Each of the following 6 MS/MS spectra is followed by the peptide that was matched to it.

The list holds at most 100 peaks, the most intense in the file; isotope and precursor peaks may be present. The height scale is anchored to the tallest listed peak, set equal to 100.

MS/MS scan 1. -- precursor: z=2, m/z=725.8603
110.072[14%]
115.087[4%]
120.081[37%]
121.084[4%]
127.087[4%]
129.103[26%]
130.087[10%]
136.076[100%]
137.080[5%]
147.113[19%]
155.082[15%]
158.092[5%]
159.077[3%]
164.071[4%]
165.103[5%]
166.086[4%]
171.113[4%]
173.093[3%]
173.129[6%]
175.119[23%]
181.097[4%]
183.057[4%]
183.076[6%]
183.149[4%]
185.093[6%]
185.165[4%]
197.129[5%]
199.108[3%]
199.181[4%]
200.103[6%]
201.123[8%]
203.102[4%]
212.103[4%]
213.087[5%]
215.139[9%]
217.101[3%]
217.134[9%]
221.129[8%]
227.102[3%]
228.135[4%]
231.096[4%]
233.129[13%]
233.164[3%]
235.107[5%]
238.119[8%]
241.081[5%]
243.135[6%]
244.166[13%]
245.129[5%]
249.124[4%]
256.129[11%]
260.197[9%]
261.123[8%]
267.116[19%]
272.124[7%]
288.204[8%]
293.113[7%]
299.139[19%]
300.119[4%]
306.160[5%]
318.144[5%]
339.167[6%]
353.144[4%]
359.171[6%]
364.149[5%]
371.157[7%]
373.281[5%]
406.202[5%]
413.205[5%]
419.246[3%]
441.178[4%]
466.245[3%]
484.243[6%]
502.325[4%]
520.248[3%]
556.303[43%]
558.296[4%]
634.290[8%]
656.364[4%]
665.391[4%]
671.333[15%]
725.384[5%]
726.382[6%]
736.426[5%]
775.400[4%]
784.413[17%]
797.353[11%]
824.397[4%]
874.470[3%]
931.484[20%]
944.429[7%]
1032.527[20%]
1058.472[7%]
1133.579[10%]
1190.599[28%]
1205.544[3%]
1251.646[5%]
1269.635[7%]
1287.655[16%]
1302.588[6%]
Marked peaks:
immonium H 110.072
immonium F 120.081
immonium F isotope 121.084
internal PG-CO 127.087
immonium Y 136.076
immonium Y isotope 137.080
internal PG 155.082
y1-NH3 158.092
internal GT 159.077
y1 175.119
internal TT-H2O 185.093
internal TT 203.102
internal TF-CO 221.129
a2 233.129
internal PGT-H2O 238.119
internal TF 249.124
internal PGT 256.129
b2 261.123
y2 306.160
b3 318.144
y3 419.246
y7++ 466.245
y4 556.303
y5 671.333
y6 784.413
y7 931.484
y8 1032.527
y9 1133.579
y10 1190.599
y11-H2O 1269.635
y11 1287.655
Matches:
1) YPGTTFIDHLMR: very strong, 99%
Modified residues: none
Cleavages seen: 11 of 11
Order not shown by the fragments: none

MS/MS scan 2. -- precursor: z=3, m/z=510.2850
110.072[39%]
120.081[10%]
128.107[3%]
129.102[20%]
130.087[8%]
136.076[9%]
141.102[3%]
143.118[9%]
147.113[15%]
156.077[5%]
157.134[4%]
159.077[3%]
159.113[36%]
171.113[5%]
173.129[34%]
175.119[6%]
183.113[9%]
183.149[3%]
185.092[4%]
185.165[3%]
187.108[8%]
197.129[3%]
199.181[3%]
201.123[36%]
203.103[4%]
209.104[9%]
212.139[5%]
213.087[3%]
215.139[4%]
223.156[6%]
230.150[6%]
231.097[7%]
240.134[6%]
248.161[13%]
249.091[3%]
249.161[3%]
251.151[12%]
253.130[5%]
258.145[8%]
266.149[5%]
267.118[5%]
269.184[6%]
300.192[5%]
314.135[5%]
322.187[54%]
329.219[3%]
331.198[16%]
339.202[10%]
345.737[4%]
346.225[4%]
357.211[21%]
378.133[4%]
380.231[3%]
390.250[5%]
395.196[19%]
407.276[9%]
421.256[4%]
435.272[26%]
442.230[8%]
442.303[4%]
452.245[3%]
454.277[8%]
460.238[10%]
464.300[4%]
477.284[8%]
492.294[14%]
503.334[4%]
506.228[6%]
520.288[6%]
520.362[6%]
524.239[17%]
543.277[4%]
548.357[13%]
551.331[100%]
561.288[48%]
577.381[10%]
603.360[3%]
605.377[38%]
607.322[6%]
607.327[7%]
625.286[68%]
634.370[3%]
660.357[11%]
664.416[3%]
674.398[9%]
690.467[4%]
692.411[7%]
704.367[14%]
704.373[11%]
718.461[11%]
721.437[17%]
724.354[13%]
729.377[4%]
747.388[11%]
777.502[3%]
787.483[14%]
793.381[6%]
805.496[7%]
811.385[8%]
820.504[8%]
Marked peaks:
immonium H 110.072
y1-H2O 129.102
y1-NH3 130.087
y1 147.113
a2 157.134
y2-H2O 230.150
internal GLS-H2O 240.134
y2 248.161
internal GLS 258.145
internal LSV 300.192
b3 322.187
y3-CH4SO 331.198
internal GLSV 357.211
internal TEM[Oxidation] 378.133
y3 395.196
a4 407.276
internal HLLG 421.256
b4 435.272
y4-CH4SO 460.238
y4-H2O 506.228
a5 520.362
y4 524.239
b5 548.357
y5-CH4SO 561.288
a6 577.381
b6 605.377
y5 625.286
y6-CH4SO 660.357
a7 690.467
b7 718.461
y6 724.354
y7-CH4SO 747.388
a8 777.502
b8-H2O 787.483
y7-H2O 793.381
b8 805.496
y7 811.385
Matches:
1) IAHLLGLSVTEM[Oxidation]TK: very strong, 99%
Modified residues: oxidation on M12
Cleavages seen: 11 of 13
Order not shown by the fragments: I1-H3

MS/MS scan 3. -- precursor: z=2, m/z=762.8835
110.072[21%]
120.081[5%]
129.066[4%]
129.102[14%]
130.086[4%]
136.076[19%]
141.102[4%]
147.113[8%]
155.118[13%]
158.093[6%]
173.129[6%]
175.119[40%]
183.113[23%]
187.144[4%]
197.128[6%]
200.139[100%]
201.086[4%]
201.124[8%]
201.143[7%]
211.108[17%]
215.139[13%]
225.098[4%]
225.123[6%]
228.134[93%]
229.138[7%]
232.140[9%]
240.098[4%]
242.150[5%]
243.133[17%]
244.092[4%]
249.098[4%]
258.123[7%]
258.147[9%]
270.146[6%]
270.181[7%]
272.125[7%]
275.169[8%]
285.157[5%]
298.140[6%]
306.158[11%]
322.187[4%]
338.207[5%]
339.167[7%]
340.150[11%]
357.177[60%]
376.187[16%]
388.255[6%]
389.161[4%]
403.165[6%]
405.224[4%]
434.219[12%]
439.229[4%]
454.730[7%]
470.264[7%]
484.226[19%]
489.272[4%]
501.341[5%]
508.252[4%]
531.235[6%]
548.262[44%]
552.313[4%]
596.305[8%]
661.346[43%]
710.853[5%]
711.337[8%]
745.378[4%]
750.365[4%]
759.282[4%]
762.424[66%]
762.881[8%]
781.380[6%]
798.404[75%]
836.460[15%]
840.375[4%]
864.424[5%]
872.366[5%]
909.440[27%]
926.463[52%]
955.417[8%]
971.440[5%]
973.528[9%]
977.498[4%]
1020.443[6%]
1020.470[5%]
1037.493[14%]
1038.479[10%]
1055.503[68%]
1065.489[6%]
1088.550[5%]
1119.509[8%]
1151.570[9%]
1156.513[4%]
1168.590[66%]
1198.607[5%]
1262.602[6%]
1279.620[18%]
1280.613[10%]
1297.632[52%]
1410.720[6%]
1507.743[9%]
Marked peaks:
immonium H 110.072
y1-NH3 158.093
y1 175.119
a2 200.139
a2 isotope 201.143
b2-NH3 211.108
internal LE-CO 215.139
internal LE-H2O 225.123
b2 228.134
b2 isotope 229.138
internal LE 243.133
y2 306.158
b3-H2O 339.167
b3-NH3 340.150
b3 357.177
y3 434.219
b4 470.264
internal LEQH 508.252
y4-NH3 531.235
y4 548.262
y5 661.346
prec++ 762.881
y6-NH3 781.380
y6 798.404
b7 864.424
y7-NH3 909.440
y7 926.463
b8 977.498
y8-H2O 1037.493
y8-NH3 1038.479
y8 1055.503
y9-NH3 1151.570
y9 1168.590
y10-H2O 1279.620
y10-H2O isotope 1280.613
y10 1297.632
y11 1410.720
Matches:
1) NLELEQHLNQMR: very strong, 99%
Modified residues: none
Cleavages seen: 11 of 11
Order not shown by the fragments: none

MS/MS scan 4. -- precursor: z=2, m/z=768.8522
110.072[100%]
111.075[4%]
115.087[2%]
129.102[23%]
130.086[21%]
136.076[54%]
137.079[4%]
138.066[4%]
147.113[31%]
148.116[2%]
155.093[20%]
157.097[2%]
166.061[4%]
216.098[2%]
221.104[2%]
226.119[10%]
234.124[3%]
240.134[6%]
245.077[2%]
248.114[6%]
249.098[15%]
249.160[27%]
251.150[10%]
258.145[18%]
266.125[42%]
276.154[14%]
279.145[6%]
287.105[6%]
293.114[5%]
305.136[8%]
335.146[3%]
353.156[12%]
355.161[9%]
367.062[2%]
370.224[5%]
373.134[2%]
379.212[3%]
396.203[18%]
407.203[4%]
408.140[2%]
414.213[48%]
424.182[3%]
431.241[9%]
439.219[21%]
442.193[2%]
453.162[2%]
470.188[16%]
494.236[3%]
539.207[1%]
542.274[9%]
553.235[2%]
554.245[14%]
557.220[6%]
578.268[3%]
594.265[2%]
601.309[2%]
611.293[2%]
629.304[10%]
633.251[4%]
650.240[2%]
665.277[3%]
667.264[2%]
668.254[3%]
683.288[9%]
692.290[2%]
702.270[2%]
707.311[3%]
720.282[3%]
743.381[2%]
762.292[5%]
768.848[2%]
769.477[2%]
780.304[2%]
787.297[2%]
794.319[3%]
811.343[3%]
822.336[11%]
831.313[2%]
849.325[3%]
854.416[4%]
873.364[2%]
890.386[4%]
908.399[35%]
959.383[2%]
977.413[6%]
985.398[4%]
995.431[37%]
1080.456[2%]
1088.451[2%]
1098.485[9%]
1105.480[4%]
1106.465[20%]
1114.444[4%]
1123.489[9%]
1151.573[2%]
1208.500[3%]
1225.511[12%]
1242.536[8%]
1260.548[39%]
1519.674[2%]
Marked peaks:
immonium H 110.072
immonium H isotope 111.075
y1-H2O 129.102
y1-NH3 130.086
immonium Y 136.076
immonium Y isotope 137.079
y1 147.113
y1 isotope 148.116
internal QS 216.098
internal PQ 226.119
internal ED 245.077
a2 249.160
internal IH 251.150
y2-H2O 258.145
internal HQ 266.125
y2 276.154
internal YE 293.114
internal HQS-H2O 335.146
internal HQS 353.156
internal PQE 355.161
internal QED 373.134
b3-H2O 396.203
internal EDY 408.140
b3 414.213
y3 439.219
internal SPQE 442.193
internal PQED 470.188
b4 542.274
y4 554.245
a5 601.309
b5-H2O 611.293
b5 629.304
internal PQEDY 633.251
y5-H2O 665.277
y5 683.288
internal PQEDYE 762.292
prec++ 768.848
y6-NH3 794.319
y6 811.343
b7 854.416
y7-H2O 890.386
y7 908.399
y8-H2O 977.413
y8 995.431
b9 1098.485
y9-H2O 1105.480
y9-NH3 1106.465
y9 1123.489
y10-H2O 1242.536
y10 1260.548
Matches:
1) YIHQSPQEDYEK: very strong, 99%
Modified residues: none
Cleavages seen: 10 of 11
Order not shown by the fragments: Y1-I2

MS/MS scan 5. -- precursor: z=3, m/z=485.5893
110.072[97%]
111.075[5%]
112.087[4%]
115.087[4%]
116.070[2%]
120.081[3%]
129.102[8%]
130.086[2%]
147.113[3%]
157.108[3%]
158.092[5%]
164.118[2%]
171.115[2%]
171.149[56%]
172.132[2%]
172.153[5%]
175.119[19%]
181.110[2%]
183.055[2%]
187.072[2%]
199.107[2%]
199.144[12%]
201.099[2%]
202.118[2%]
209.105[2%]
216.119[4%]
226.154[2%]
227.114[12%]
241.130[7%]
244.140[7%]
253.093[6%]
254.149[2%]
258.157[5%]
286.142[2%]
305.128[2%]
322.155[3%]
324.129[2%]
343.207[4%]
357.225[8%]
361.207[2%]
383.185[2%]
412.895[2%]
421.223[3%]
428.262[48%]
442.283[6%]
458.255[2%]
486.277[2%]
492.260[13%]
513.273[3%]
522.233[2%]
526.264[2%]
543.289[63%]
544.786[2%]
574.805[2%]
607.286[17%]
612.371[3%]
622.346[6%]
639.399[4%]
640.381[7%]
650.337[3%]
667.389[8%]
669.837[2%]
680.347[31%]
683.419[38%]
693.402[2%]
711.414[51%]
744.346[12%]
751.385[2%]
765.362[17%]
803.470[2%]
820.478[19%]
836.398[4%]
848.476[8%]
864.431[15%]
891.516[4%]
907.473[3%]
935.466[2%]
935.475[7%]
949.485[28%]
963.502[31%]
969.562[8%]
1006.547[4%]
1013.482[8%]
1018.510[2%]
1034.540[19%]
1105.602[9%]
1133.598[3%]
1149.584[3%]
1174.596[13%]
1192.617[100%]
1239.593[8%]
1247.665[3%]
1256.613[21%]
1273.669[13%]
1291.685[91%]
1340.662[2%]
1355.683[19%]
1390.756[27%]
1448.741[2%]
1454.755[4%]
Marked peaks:
immonium H 110.072
immonium H isotope 111.075
immonium R-NH3 112.087
y1-H2O 157.108
y1-NH3 158.092
a2 171.149
a2 isotope 172.153
y1 175.119
b2 199.144
y2-CH4SO 258.157
internal DAV 286.142
y2-NH3 305.128
y2 322.155
internal AHD 324.129
internal VSR 343.207
y3-CH4SO 357.225
y3 421.223
y4-CH4SO 428.262
y4 492.260
internal PTAHD 522.233
y5-CH4SO 543.289
y5 607.286
b6 640.381
y12-NH3++ 669.837
y6-CH4SO 680.347
a7 683.419
b7-H2O 693.402
b7 711.414
y6 744.346
y7-CH4SO 751.385
a8 820.478
b8 848.476
y9-CH4SO 949.485
b9 963.502
a10 1006.547
y9 1013.482
b10 1034.540
b11 1133.598
y11-CH4SO 1192.617
y11-NH3 1239.593
y11 1256.613
y12-CH4SO 1291.685
y12 1355.683
prec 1454.755
Matches:
1) VVSRPTAHDAVM[Oxidation]R: very strong, 99%
Modified residues: oxidation on M12
Cleavages seen: 10 of 12
Order not shown by the fragments: S3-R4, P5-T6

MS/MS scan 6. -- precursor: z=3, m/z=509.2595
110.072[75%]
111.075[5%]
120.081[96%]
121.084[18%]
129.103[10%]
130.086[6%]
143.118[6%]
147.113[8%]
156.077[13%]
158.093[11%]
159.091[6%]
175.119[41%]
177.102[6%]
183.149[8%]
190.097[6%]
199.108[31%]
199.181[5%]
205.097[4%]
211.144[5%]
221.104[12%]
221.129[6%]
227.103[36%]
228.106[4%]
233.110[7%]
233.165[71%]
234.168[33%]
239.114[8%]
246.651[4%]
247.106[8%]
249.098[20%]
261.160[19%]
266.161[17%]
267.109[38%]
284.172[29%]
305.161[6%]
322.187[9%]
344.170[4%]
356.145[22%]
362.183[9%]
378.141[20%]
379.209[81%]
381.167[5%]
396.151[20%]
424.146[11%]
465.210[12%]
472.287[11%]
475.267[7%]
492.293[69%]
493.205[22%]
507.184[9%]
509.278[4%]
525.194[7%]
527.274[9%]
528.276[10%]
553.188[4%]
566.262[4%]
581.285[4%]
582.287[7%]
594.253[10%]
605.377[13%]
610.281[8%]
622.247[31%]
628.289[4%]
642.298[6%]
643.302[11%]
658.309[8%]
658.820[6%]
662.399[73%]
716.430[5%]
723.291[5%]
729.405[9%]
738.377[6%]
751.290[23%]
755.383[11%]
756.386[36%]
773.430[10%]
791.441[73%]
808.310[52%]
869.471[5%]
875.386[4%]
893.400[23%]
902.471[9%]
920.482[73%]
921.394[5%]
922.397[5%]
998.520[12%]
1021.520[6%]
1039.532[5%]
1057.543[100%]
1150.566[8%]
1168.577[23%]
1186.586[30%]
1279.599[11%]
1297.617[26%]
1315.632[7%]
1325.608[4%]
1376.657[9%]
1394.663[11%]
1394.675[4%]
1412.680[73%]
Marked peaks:
immonium H 110.072
immonium H isotope 111.075
immonium F 120.081
immonium F isotope 121.084
y1-NH3 158.093
y1 175.119
internal GF-CO 177.102
a2 183.149
internal PE-CO 199.108
internal GF 205.097
b2 211.144
internal PE 227.103
internal PE isotope 228.106
internal EH-CO 239.114
y4++ 246.651
internal EH-H2O 249.098
internal EH 267.109
y2-NH3 305.161
y2 322.187
internal PEE 356.145
y3-NH3 362.183
internal EEH-H2O 378.141
y3 379.209
internal EEH 396.151
y4-NH3 475.267
y4 492.293
internal PEEH 493.205
internal EEHE 525.194
y5 605.377
internal PEEHE 622.247
y6 662.399
internal PEEHEE 751.290
y7-H2O 773.430
y7 791.441
a8 893.400
y8-H2O 902.471
y8 920.482
b8 921.394
b8 isotope 922.397
y9-H2O 1039.532
y9 1057.543
y10-H2O 1168.577
y10 1186.586
y11-H2O 1297.617
y11 1315.632
y12-H2O 1394.675
y12 1412.680
Matches:
1) IPEEHEEGLLGFR: very strong, 99%
Modified residues: none
Cleavages seen: 12 of 12
Order not shown by the fragments: none

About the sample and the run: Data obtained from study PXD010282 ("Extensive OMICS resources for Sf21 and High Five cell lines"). Organisms in this study: Spodoptera frugiperda and Trichoplusia ni. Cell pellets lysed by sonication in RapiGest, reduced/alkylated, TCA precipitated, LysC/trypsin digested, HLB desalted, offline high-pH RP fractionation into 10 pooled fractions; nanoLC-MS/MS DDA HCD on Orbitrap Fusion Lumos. For digestion, trypsin was used. Fragments with a clear isotope pattern were recalculated as singly charged ions.